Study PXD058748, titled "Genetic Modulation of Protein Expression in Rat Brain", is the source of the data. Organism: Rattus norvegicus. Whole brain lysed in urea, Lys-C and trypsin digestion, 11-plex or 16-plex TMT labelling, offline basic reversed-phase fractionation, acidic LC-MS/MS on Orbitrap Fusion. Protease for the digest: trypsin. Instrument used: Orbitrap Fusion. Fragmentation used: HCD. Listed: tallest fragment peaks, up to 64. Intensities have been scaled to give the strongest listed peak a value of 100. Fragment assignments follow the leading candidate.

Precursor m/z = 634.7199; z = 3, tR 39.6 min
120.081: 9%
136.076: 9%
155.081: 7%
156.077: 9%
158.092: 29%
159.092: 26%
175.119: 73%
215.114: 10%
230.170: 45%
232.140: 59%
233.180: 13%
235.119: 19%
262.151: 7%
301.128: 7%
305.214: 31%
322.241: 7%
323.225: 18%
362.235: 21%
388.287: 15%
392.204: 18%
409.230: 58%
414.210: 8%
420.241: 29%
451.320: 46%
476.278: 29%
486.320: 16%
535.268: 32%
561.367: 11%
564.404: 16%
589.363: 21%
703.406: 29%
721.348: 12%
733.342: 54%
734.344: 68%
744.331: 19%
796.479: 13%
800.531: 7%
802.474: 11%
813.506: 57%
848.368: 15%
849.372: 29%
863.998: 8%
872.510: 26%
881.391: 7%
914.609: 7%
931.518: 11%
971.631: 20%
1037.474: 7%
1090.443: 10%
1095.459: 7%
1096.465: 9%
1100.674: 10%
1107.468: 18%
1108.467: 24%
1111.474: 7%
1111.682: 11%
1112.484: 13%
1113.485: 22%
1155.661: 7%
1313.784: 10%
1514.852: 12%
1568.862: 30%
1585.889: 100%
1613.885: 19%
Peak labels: 451.320 = y1 +K(tmtpro), 564.404 = y2 +I, 914.609 = y5 +PPR, 971.631 = y6 +G, 486.320 = y6++, 1100.674 = y7 +E, 1313.784 = y9 +NV, 362.235 = b1 +(tmtpro)-G, 476.278 = b2 +N, 589.363 = b3 +I, 703.406 = b4 +N, 802.474 = b5 +V, 931.518 = b6 +E, 800.531 = y4-NH3, 561.367 = a3, 305.214 = intact tag
Putative peptide: (tmtpro)-GNINVEGPPRIK(tmtpro)
Confidence: near certain
Modifications: a TMTpro tag on the N-terminus and a TMTpro tag on K12 | Precursor mass error: +1.8 ppm | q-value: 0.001 | Taxon: Rattus norvegicus